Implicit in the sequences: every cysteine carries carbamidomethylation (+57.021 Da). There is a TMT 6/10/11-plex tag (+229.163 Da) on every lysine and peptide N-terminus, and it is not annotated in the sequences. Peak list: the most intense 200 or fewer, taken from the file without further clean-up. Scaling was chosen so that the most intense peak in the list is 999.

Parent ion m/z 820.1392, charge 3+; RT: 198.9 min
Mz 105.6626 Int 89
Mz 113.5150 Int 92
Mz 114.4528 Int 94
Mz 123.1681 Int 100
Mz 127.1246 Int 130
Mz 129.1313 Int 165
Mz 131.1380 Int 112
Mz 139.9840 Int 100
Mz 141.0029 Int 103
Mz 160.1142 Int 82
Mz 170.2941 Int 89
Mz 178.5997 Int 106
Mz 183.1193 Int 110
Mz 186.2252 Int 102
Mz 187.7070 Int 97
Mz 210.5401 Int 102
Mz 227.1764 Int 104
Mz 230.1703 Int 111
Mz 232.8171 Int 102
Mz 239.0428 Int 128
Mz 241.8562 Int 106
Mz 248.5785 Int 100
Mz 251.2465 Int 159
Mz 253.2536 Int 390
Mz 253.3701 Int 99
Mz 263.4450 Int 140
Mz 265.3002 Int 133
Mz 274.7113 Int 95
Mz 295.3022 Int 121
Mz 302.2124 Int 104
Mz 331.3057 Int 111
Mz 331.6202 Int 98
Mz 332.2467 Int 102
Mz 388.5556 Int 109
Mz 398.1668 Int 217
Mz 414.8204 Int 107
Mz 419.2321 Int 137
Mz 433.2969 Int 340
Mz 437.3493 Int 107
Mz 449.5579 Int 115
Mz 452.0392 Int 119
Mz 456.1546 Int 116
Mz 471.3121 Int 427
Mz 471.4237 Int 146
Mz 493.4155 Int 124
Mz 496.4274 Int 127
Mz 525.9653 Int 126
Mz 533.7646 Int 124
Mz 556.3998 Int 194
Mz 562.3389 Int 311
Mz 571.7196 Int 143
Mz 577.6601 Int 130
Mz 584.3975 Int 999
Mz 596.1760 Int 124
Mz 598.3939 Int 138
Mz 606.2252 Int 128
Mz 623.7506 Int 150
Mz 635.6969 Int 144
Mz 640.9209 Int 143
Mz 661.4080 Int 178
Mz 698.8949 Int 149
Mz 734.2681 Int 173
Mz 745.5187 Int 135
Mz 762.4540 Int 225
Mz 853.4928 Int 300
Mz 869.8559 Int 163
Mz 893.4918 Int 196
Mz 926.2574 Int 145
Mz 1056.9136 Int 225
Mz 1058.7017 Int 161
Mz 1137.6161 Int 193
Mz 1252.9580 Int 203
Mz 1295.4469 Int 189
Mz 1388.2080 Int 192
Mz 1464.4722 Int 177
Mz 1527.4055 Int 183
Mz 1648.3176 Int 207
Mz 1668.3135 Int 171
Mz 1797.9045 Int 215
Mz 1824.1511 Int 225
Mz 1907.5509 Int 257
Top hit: GLAIPGDQSLGTILMTVEGK
ID confidence: fairly confident
Mods: only the fixed ones | Matched intensity: 30% | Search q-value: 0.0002 | Species: Mytilus galloprovincialis | Observed mass: 2457.396 Da | Residues the ladder does not order: G1-A3, P5-D7, Q8-L14, G19-K20
Peak annotations:
| m/z | ion |
|---|---|
| 127.1246 | reporter |
| 129.1313 | reporter |
| 131.1380 | reporter |
| 230.1703 | cleaved tag |
| 398.1668 | int(PGDQ) |
| 433.2969 | y2 |
| 471.3121 | b3 |
| 556.3998 | a4 |
| 562.3389 | y3 |
| 584.3975 | b4 |
| 661.4080 | y4 |
| 762.4540 | y5 |
| 853.4928 | b7 |
| 893.4918 | y6 |

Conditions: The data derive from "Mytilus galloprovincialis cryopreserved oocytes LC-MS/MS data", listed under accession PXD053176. Material from Mytilus galloprovincialis was analysed. Sample details: material: oocytes; multiplexed conditions: seawater control, DMSO 1.5 M, ethylene glycol 1.5 M, each cryoprotectant with flash freezing or monitored slow freezing; fraction: 6. The digest was prepared with trypsin. MS instrument: LTQ Orbitrap Elite.